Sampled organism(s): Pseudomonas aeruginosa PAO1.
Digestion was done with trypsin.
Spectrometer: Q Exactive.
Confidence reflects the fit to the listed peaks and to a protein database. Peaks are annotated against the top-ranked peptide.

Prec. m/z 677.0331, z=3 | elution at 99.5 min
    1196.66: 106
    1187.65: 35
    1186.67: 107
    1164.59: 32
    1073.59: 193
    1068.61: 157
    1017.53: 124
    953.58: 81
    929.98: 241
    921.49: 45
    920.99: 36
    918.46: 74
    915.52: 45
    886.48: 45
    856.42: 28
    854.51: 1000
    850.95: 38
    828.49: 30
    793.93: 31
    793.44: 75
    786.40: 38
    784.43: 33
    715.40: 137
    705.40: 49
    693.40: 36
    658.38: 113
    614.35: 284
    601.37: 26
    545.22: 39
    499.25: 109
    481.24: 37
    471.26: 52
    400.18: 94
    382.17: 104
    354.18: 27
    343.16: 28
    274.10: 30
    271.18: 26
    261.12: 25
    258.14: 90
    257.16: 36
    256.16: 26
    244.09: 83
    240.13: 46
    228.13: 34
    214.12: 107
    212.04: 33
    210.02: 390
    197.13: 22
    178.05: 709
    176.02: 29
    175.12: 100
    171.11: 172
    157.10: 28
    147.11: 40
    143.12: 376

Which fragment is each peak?
147.11 y1; 614.35 y6; 715.40 y7; 828.49 y8; 915.52 y9; 1073.59 y11; 1186.67 y12; 693.40 y14(2+); 793.44 y16(2+); 850.95 y17(2+); 886.48 y18(2+); 929.98 y19(2+); 171.11 b2; 258.14 b3; 784.43 y16-H2O(2+); 920.99 y19-H2O(2+); 921.49 y19-NH3(2+); 240.13 b3-H2O; 143.12 a2; 271.18 AAK internal; 274.10 SAD internal

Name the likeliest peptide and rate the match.
AVSADEAAKLGTSLTPLGAEK
Reliability: high

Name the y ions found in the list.
y1, y6, y7, y8, y9, y11, y12, y14, y16, y17, y18 and y19.

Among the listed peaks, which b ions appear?
b2 and b3.

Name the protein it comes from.
Uncharacterized protein PA3922 (PA3922, Q9HX91), residues 25 to 45.